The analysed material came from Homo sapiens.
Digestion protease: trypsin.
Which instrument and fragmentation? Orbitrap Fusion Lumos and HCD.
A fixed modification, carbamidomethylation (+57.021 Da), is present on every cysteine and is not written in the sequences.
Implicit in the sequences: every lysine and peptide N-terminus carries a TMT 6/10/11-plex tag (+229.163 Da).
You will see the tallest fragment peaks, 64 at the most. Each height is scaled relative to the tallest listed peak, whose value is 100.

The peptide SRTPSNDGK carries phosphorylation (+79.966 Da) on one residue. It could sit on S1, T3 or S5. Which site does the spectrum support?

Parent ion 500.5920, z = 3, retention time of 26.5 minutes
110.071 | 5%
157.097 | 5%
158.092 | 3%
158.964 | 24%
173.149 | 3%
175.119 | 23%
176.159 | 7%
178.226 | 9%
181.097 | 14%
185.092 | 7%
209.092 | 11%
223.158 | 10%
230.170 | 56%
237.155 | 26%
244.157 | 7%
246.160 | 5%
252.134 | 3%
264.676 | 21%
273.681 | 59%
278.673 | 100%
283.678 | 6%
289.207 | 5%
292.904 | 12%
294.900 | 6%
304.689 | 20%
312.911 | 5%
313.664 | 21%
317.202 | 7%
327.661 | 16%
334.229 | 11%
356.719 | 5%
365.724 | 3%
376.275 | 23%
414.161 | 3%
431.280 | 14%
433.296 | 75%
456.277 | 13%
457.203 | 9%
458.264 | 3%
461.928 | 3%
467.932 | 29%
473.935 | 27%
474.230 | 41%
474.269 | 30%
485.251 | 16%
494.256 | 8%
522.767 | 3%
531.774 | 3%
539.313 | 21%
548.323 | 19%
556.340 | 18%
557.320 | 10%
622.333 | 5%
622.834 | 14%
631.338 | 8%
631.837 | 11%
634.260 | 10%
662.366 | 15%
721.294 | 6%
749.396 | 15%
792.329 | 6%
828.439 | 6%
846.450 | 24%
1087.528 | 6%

The assignment to T3 agrees with b2++ at 237.155 and b1 at 317.202, while the assignment to S1 does not. b3++ at 327.661, y5 at 749.396 and y6 at 846.450 can be matched with the modification on T3, but not with it on S5. The peptide is SRT[Phospho]PSNDGK, with the modification on T3.

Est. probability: 99%
Peak assignments: [(278.673, "b3-H3PO4++"), (433.296, "y2"), (230.170, "tag ion"), (467.932, "parent-H3PO4+++"), (237.155, "b2++"), (846.450, "y6"), (376.275, "y1"), (548.323, "y3"), (556.340, "b3-H3PO4"), (327.661, "b3++"), (485.251, "b7-H3PO4++"), (662.366, "y4"), (749.396, "y5"), (456.277, "b2-NH3"), (317.202, "b1"), (185.092, "internal PS"), (828.439, "y6-H2O"), (289.207, "a1"), (157.097, "internal PS-CO"), (414.161, "internal PSND")]